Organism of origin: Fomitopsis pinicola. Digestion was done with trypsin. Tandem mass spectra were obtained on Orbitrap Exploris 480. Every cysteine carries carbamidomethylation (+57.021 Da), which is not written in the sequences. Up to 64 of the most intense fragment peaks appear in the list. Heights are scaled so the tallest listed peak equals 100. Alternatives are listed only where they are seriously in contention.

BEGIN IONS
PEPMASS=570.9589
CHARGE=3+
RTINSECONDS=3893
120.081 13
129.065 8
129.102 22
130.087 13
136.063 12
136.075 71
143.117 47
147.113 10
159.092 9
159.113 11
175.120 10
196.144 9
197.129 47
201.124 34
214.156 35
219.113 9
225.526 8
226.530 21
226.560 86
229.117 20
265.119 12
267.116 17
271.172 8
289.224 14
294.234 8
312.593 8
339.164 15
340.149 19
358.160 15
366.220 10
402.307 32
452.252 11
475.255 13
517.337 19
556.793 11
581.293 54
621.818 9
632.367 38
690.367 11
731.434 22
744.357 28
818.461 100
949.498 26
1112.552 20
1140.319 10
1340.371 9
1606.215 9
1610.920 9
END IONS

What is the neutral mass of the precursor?
1709.855 Da, which is the difference m/z − 1.00728 multiplied by 3.

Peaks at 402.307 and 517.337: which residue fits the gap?
Taking the difference yields 115.030, in agreement with aspartate (D), residue mass 115.027.

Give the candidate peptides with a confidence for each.
QIDLEYMSVDDLK[+14.0157]K [fairly high]

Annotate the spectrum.
129.102 -> y1-H2O, 130.087 -> y1-NH3, 136.075 -> imm(Y), 147.113 -> y1, 201.124 -> internal-ID-CO, 214.156 -> a2, 229.117 -> internal-ID, 289.224 -> y2, 339.164 -> b3-H2O, 340.149 -> b3-NH3, 358.160 -> internal-DLE, 366.220 -> y6²⁺, 402.307 -> y3, 452.252 -> b4-H2O, 475.255 -> y8²⁺, 517.337 -> y4, 556.793 -> y9²⁺, 581.293 -> b5-H2O, 632.367 -> y5, 731.434 -> y6, 744.357 -> b6-H2O, 818.461 -> y7, 949.498 -> y8, 1112.552 -> y9

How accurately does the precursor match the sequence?
Error +0.2 ppm vs. calculated m/z 570.9588.

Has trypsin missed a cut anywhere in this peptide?
There are none.